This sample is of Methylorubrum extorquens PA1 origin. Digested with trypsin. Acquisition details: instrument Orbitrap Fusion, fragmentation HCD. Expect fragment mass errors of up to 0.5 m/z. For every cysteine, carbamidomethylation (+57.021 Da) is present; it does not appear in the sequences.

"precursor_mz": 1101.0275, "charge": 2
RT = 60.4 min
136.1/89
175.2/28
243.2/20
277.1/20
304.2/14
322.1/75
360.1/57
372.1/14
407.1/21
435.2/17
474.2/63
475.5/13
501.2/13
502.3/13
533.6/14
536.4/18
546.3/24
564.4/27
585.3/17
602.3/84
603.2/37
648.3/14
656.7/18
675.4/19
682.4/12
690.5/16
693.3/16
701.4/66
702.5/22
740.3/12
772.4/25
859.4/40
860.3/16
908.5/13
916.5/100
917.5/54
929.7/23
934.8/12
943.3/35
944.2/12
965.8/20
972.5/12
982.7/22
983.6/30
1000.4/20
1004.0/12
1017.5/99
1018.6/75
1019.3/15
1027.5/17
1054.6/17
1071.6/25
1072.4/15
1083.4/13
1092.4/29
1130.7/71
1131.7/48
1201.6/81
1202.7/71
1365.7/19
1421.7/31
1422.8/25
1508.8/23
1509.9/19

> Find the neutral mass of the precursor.
Neutral mass: 2200.040 Da; formula: (m/z − 1.00728) × 2.

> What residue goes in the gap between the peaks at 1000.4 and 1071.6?
Gap of 71.2 observed, consistent with residue mass 71.0 for alanine (A).

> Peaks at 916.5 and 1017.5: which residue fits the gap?
Peak-to-peak difference 101.0; matches threonine (T), residue mass 101.0.

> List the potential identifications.
TGYLEESGYALTGSAVQNGQR
How sure: 99%

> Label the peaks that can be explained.
y9 (916.5), y10 (1017.5), imm(Y) (136.1), y5 (602.3), y12 (1201.6), y10 M+1 (1018.6), b3 (322.1), y11 (1130.7), y12 M+1 (1202.7), y6 (701.4), y4 (474.2), y3 (360.1), y9 M+1 (917.5), y11 M+1 (1131.7), y8 (859.4), y5 M+1 (603.2), y14 (1421.7), y1 (175.2), b5 (564.4), b10 (1071.6), y14 M+1 (1422.8), y7 (772.4), b5-18 (546.3), y15 (1508.8), y6 M+1 (702.5), b9 (1000.4), b6-18 (675.4), y15 M+1 (1509.9), a5 (536.4), b4 (435.2), y5-17 (585.3), y8 M+1 (860.3), b6 (693.3), b10 M+1 (1072.4), b3-18 (304.2), a9 (972.5)

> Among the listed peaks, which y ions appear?
y1, y3, y4, y5, y6, y7, y8, y9, y10, y11, y12, y14 and y15.

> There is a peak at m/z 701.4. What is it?
The signal at m/z 701.4 is annotated y6: the last 6 residues (VQNGQR), charge 1+.

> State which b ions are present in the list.
b3, b4, b5, b6, b9 and b10.

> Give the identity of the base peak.
The m/z 916.5 peak is y9, meaning the last 9 residues (GSAVQNGQR), charge 1+.